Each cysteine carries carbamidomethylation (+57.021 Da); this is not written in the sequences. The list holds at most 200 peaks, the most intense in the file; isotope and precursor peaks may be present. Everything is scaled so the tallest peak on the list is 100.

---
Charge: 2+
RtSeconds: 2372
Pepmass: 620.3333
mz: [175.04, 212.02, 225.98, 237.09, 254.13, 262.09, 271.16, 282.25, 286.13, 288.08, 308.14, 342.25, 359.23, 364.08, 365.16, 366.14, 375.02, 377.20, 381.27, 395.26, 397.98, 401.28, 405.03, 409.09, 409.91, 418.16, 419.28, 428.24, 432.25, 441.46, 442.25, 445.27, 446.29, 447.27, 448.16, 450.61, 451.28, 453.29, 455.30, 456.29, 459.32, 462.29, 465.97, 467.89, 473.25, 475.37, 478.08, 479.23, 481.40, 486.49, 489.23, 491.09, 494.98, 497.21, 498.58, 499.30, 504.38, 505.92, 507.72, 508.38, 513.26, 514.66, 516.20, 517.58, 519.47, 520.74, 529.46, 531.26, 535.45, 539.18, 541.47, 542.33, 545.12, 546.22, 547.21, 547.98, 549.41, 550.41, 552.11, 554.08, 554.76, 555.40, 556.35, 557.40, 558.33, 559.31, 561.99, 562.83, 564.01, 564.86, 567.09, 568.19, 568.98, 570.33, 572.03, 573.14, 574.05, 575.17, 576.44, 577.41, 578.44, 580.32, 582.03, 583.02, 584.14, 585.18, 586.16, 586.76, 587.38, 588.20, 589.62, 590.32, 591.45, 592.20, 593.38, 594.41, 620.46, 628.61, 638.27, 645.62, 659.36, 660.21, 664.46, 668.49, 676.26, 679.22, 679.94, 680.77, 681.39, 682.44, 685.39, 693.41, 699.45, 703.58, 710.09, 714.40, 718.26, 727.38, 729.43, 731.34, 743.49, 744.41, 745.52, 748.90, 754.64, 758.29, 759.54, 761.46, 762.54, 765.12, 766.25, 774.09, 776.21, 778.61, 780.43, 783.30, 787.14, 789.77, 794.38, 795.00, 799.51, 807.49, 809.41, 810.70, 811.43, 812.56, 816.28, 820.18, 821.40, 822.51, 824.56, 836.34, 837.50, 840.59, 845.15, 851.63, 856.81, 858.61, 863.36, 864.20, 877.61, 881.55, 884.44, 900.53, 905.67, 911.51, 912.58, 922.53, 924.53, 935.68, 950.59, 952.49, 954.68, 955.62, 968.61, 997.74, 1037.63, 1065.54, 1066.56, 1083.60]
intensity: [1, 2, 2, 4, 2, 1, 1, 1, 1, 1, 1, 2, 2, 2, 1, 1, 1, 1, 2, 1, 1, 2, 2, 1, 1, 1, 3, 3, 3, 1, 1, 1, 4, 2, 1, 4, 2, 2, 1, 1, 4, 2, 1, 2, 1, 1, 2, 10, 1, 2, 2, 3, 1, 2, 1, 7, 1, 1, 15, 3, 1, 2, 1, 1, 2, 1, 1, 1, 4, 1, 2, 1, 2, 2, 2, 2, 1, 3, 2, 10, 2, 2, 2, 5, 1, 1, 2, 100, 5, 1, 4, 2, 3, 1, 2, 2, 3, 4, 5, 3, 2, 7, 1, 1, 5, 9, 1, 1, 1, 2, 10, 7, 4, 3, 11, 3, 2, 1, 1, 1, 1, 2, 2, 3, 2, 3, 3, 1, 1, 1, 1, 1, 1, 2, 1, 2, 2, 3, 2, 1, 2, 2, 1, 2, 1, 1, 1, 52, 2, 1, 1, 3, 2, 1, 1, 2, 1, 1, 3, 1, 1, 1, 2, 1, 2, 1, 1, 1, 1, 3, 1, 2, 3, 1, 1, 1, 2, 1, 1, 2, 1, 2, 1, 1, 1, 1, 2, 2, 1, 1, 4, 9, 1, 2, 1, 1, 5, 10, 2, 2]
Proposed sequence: D(-18.01)QPRPAFSAIR
Match confidence: 0.70
Alternatives: anything else (confidence 0.30)
Identified fragments: y4 = 446.29 | y5 = 593.38 | y7 = 761.46 | y8++ = 459.32 | y9++ = 507.72 | b4 = 479.23 | b7 = 794.38 | b9 = 952.49 | b10 = 1065.54 | y4-H2O = 428.24 | y7-NH3 = 744.41 | y10-H2O++ = 562.83 | a4 = 451.28 | y5 isotope = 594.41 | y7-NH3 isotope = 745.52 | y7 isotope = 762.54 | b10 isotope = 1066.56

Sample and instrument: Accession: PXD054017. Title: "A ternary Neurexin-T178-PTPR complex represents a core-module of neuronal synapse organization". Organisms in this study: Mus musculus and Rattus norvegicus. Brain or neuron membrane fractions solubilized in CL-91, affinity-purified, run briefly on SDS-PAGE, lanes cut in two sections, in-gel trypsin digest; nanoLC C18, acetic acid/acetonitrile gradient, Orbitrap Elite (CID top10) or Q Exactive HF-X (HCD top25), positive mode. Experimental condition: material: brain membrane fraction; genotype: HA-NLGN1 knock-in; treatment: affinity purification with anti-HA-NLGN1; method: Orbitrap Elite, CID top10. Digestion of the proteins employed trypsin. MS2 resolution: low (0.5 m/z tolerance).